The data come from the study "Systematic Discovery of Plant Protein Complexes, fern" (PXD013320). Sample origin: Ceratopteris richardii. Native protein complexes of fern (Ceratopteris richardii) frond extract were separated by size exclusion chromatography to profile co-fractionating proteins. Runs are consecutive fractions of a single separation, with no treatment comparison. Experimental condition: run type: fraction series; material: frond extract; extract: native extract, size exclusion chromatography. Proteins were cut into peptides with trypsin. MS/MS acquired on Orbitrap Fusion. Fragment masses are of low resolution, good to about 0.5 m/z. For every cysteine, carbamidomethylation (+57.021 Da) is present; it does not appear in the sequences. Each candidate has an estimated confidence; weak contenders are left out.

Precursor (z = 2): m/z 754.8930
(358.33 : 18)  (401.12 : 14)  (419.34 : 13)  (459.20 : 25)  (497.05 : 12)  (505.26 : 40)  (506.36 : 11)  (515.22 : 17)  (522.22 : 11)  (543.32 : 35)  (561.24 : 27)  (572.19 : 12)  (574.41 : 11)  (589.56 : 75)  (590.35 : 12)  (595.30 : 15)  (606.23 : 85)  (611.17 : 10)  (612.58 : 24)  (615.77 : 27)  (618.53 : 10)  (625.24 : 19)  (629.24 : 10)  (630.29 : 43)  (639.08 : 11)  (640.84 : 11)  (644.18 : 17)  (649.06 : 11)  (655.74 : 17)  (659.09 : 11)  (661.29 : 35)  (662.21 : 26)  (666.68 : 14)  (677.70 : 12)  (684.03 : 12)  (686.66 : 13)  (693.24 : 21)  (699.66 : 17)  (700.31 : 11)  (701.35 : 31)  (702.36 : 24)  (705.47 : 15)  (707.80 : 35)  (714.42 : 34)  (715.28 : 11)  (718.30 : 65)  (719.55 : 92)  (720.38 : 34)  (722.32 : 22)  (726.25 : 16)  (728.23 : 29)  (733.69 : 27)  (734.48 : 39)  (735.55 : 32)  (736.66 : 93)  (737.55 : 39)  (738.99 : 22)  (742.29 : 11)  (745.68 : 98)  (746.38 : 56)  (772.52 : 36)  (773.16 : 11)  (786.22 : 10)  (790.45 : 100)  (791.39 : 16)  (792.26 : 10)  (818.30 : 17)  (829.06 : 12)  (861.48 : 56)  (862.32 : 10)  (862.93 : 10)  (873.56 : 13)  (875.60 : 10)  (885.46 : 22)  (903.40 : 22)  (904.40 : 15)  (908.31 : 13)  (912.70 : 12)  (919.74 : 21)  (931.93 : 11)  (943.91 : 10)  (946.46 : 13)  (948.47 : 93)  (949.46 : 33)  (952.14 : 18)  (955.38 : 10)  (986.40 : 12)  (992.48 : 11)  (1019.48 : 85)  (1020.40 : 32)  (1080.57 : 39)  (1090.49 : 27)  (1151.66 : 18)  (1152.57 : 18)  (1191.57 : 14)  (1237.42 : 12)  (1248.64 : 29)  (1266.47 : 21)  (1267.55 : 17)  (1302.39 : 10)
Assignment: FIGTAASAAITM(ox)NPK
Posterior probability: 99%
Mods: oxidation on M12; Elemental formula: C66H109N17O21S; Calculated monoisotopic mass: 1507.7705 Da; Error: +0.7 ppm; Intensity explained: 38%; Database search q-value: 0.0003; From protein: Heat shock 70 kDa protein 14 (KP509_02G028700, A0A8T2V7T7); Protein's organism: Ceratopteris richardii; Order not shown by the fragments: F1-I2, A9-I10, N13-K15
Peak identities: 358.33 y3, 419.34 b4, 505.26 y4, 506.36 y4 13C, 543.32 b6-H2O, 561.24 b6, 606.23 y5, 701.35 b8-H2O or y6-H2O, 719.55 y6 or b8, 745.68 prec-H2O²⁺, 790.45 y7, 791.39 y7 13C, 861.48 y8, 862.32 y8 13C, 885.46 b10-H2O, 948.47 y9, 949.46 y9 13C, 1019.48 y10, 1020.40 y10 13C, 1090.49 y11, 1151.66 b12, 1191.57 y12, 1248.64 y13